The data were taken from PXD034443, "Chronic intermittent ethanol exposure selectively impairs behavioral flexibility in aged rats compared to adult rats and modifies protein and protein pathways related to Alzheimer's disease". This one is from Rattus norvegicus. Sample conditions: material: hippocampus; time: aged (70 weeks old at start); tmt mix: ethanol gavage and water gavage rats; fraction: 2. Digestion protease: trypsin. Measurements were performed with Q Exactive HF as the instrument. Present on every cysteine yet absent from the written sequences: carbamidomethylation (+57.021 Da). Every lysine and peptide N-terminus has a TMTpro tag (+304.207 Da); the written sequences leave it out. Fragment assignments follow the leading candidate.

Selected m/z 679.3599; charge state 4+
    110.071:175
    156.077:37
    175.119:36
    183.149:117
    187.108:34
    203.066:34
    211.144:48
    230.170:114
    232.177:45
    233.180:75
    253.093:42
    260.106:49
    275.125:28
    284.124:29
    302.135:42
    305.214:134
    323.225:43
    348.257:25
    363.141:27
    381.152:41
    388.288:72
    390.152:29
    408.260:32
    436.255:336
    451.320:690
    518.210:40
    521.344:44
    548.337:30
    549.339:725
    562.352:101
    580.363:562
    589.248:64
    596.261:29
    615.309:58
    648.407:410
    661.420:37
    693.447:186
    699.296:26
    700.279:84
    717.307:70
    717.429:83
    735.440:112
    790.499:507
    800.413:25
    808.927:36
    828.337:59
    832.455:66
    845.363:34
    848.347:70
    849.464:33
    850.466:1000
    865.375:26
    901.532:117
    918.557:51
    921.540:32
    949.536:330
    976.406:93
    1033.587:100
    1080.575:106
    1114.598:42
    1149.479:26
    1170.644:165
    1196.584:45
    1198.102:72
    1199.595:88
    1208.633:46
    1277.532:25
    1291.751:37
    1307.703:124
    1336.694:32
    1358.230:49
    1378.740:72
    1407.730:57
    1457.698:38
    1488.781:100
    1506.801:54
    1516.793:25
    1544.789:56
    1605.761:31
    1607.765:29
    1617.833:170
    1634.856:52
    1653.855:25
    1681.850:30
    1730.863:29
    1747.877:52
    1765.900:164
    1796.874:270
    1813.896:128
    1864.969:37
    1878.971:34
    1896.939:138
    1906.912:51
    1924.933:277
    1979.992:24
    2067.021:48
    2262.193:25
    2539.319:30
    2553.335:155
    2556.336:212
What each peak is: 451.320 is y(1) +K, 580.363 is y(2) +E, 693.447 is y(3) +L, 790.499 is y(4) +P, 918.557 is y(5) +Q, 1033.587 is y(6) +D, 1170.644 is y(7) +H, 1307.703 is y(8) +H, 1378.740 is y(9) +A, 1506.801 is y(10) +Q, 1634.856 is y(11) +Q, 1765.900 is y(12) +M, 1864.969 is y(13) +V, 1979.992 is y(14) +D, 2067.021 is y(15) +S, 436.255 is b(1) +M, 549.339 is b(2) +I, 648.407 is b(3) +V, 735.440 is b(4) +S, 850.466 is b(5) +D, 949.536 is b(6) +V, 1080.575 is b(7) +M, 1208.633 is b(8) +Q, 1336.694 is b(9) +Q, 1407.730 is b(10) +A, 1544.789 is b(11) +H, 1681.850 is b(12) +H, 1796.874 is b(13) +D, 1924.933 is b(14) +Q, 562.352 is y(2)-H2O, 901.532 is y(5)-NH3, 1488.781 is y(10)-H2O, 1617.833 is y(11)-NH3, 808.927 is y(11)-H2O²⁺, 1747.877 is y(12)-H2O, 717.429 is b(4)-H2O, 832.455 is b(5)-H2O, 1906.912 is b(14)-H2O, 408.260 is a(1), 521.344 is a(2), 921.540 is a(6), 1516.793 is a(11), 1653.855 is a(12), 1896.939 is a(14), 183.149 is internal-PL-CO, 187.108 is internal-VS, 203.066 is internal-SD, 211.144 is internal-PL, 253.093 is internal-HD, 260.106 is internal-MQ, 275.125 is internal-HH, 284.124 is internal-VSD-H2O, 302.135 is internal-VSD, 381.152 is internal-HDQ, 390.152 is internal-HHD, 518.210 is internal-HHDQ, 110.071 is immonium H, 305.214 is intact tag
Interpretation: MIVSDVMQQAHHDQPLEK 99%
Modified residues: only the fixed ones | Chemical formula: C105[13C]14H194N28[15N]4O35S2 | Theoretical neutral mass: 2713.4177 Da | Precursor mass error: -2.6 ppm | Explained intensity: 79% | Cleavages seen: 17 of 17 | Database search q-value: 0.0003 | Precursor neutral mass: 2713.410 Da